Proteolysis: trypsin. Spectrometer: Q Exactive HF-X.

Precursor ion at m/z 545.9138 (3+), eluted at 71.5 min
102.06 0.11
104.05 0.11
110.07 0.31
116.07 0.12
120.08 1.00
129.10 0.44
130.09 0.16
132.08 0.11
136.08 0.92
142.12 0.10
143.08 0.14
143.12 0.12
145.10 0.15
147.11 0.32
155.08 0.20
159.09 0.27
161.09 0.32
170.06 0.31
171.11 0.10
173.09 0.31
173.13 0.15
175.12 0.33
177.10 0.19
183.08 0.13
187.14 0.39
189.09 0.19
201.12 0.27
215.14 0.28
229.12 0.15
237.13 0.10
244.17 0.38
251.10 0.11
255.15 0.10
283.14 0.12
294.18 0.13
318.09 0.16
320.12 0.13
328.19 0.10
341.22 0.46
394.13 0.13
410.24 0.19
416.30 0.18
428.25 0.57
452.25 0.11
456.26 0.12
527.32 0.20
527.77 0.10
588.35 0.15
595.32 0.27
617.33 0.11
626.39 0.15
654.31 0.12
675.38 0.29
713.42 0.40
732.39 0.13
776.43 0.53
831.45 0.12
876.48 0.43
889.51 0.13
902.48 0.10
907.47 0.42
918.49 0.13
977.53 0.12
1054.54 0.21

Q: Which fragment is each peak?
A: 104.05 Imm-M, 120.08 Imm-F, 136.08 Imm-Y, 161.09 a2, 175.12 y1, 189.09 b2, 318.09 internal-SDD, 394.13 internal-DDY, 416.30 y3, 527.77 y9(2+), 588.35 y5, 675.38 y6, 776.43 y7, 907.47 y8, 1054.54 y9

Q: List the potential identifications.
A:
  TSDDYFMTSGDKIR [0.99]

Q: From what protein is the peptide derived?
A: Phytanoyl-CoA dioxygenase domain-containing protein 1 (DPMN_154753, A0A9D4JA87, Dreissena polymorpha), residues 59 to 72.

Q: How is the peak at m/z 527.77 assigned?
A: Assignment for m/z 527.77: y9(2+), i.e. the last 9 residues (FMTSGDKIR), charge 2+.

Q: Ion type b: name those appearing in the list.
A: b2.